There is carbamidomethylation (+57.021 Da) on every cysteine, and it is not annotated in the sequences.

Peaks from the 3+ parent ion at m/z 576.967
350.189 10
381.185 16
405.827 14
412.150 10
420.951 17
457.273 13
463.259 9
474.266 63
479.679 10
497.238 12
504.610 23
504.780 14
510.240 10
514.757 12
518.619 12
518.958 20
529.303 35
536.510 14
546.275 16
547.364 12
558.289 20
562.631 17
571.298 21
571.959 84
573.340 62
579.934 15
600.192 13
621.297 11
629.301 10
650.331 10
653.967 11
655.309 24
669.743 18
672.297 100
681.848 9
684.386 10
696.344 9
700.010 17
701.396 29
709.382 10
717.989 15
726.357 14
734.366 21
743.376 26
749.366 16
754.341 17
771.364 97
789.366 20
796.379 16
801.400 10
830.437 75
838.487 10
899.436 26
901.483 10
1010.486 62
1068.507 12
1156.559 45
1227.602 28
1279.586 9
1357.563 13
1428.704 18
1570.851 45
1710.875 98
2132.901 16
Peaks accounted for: 474.266: y4, 573.340: y5 +V, 701.396: y6 +Q, 830.437: y7 +E, 529.303: y9²⁺ +VK, 1570.851: y13, 672.297: b5, 771.364: b6 +V, 514.757: b8²⁺ +KE, 1156.559: b9 +Q, 754.341: b6-NH3, 1010.486: b8-H2O, 571.298: parent-NH3³⁺
Top candidate: [+43.0058]-DRLDEVKEQVAEVR
Match confidence: possible
Other candidates: none close
Measured neutral mass: 1727.879 Da

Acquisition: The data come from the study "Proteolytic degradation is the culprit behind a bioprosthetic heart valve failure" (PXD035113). Biological source: Homo sapiens. Proteins were cut into peptides with trypsin. Spectra were acquired on maXis.